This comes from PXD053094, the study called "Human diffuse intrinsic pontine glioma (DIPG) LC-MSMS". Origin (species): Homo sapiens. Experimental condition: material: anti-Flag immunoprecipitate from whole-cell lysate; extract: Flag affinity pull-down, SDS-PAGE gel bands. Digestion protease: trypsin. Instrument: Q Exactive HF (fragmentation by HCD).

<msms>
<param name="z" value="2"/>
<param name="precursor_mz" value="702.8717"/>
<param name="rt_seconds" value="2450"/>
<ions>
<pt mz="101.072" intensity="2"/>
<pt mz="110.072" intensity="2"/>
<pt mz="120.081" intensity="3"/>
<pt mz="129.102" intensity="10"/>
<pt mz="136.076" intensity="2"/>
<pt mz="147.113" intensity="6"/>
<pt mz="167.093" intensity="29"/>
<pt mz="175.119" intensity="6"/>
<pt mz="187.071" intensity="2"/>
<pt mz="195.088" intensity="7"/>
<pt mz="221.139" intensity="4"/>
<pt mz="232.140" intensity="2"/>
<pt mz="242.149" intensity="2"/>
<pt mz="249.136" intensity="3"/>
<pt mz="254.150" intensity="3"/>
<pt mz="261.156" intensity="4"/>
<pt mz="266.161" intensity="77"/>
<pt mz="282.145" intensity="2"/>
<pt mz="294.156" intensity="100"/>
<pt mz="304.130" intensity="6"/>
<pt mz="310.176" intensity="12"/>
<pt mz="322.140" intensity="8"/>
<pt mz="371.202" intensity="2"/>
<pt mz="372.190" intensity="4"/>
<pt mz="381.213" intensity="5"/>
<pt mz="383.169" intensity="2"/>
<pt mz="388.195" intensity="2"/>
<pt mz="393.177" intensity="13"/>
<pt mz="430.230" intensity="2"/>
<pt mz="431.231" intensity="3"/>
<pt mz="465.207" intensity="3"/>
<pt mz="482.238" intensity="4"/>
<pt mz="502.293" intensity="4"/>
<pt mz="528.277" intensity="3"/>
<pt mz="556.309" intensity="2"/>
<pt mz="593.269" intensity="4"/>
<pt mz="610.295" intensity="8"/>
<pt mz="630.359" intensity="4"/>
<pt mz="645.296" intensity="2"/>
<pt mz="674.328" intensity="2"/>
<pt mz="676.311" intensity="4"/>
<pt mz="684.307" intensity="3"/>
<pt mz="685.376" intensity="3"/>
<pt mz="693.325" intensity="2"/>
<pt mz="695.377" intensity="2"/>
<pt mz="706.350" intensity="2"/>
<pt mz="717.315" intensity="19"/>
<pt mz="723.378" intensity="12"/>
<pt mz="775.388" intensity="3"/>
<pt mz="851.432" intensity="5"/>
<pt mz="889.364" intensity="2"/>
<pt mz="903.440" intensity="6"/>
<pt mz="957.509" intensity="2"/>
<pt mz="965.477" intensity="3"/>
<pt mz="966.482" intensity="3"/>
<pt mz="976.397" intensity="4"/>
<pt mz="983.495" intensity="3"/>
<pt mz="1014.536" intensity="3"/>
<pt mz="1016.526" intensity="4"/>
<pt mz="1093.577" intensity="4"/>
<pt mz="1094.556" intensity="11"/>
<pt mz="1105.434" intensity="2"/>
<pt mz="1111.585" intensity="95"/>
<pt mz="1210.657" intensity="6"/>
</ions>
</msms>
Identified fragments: y_1 147.113 | y_2 261.156 | y_4 502.293 | y_5 630.359 | y_9 957.509 | y_10 1014.536 | y_11 1111.585 | y_12 1210.657 | b_1 195.088 | b_2 294.156 | b_7 676.311 | b_8 775.388 | b_8^2 388.195 | b_9 903.440 | b_10 1016.526 | y_1-H2O 129.102 | y_3-H2O 371.202 | y_3-NH3 372.190 | y_11-NH3 1094.556 | a_1 167.093 | a_2 266.161 | int QI 242.149 | int VPG 254.150 | int PGGGN 383.169 | int PGGGNV 482.238 | immonium Q 101.072 | immonium H 110.072
Putative IDs:
- [Carbamidomethyl]-HVPGGGNVQIQNK: high
Modifications: carbamidomethylation on the N-terminus | Elemental formula: C59H97N21O19 | Error: +1.3 ppm | Explained intensity: 70% | Bond coverage: 10 of 12 | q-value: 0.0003 | Protein match: Microtubule-associated protein 4 (MAP4, P27816) | Protein's organism: Homo sapiens | Residues whose order the peaks leave open: G5-N7